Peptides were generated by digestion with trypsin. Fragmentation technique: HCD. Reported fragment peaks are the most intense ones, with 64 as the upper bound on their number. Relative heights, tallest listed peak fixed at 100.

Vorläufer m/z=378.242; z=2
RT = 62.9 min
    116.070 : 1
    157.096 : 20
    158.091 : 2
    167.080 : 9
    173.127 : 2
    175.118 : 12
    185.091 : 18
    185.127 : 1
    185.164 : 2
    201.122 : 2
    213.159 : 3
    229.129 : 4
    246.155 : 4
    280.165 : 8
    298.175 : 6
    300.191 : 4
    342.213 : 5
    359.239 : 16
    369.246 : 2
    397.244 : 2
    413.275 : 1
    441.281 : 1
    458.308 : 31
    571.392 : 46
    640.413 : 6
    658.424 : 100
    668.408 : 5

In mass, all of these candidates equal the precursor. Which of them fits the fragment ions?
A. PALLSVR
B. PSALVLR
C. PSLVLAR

Candidate C, PSLVLAR. Matched b and y ions per candidate: 2 for A, 4 for B and 9 for C.

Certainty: almost certain
Peak assignments: y6 658.424, y5 571.392, y4 458.308, a2 157.096, b2 185.091, y3 359.239, y1 175.118, b2-18 167.080, b3-18 280.165, b3 298.175, y6-18 640.413, y3-17 342.213, internal SLV 300.191, y2-17 229.129, y2 246.155, internal LV 213.159, internal SL 201.122, a4 369.246, internal SL-28 173.127, internal LV-28 185.164, b4 397.244, y1-17 158.091, y4-17 441.281, internal SLVL 413.275, internal LA 185.127